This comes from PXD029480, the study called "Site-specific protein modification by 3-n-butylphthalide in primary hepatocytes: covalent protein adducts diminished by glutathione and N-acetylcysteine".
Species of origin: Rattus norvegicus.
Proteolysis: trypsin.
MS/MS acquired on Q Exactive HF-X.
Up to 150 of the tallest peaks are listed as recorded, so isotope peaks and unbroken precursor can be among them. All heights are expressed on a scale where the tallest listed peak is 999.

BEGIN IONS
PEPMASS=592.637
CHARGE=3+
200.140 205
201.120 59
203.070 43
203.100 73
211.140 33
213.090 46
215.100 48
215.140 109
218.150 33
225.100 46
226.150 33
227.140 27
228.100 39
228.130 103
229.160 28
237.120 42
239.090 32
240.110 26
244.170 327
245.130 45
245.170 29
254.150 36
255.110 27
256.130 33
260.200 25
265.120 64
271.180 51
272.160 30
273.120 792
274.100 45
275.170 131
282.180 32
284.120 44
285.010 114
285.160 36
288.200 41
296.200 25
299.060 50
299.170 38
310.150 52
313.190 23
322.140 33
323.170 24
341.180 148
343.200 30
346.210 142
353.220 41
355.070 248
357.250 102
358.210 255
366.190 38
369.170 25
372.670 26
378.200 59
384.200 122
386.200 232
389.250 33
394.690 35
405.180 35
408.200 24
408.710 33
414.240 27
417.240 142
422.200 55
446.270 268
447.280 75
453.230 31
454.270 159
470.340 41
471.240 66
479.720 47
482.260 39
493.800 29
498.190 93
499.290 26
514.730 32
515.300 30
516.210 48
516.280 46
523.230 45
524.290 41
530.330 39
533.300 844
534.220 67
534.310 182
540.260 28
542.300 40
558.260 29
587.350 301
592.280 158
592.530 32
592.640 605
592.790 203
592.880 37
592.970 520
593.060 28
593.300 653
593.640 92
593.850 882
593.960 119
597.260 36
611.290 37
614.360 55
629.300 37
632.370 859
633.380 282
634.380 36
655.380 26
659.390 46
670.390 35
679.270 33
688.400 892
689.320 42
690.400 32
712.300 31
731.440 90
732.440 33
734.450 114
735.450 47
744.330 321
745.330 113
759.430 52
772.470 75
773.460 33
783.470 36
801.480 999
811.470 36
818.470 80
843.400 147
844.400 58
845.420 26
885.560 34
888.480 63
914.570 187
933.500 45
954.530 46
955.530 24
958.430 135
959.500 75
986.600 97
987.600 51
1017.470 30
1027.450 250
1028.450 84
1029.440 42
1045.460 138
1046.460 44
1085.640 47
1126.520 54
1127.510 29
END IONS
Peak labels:
254.150 int. GTL-H2O
271.180 y2-NH3
272.160 int. GTL
274.100 int. SAD
288.200 y2
366.190 b3-H2O
372.670 b7++
384.200 b3
389.250 y3
422.200 b8++
446.270 y4
453.230 b4-H2O
471.240 b4
479.720 b9++
515.300 y5-H2O
516.280 y5-NH3
523.230 b10++
533.300 y5
540.260 b5-H2O
558.260 b5
611.290 b6-H2O
614.360 y6-H2O
629.300 b6
632.370 y6
731.440 y7
732.440 y7 13C
744.330 b7
745.330 b7 13C
818.470 y8
843.400 b8
844.400 b8 13C
933.500 y9
958.430 b9
1027.450 b10-H2O
1028.450 b10-H2O 13C
1045.460 b10
1046.460 b10 13C
1126.520 b11-H2O
Possible peptides:
#1 FVHSSADVDSVVSGTLR, probability 99%
Matched intensity: 26%
Neutral mass: 1774.889 Da
Peptide ends: one end was not made by the enzyme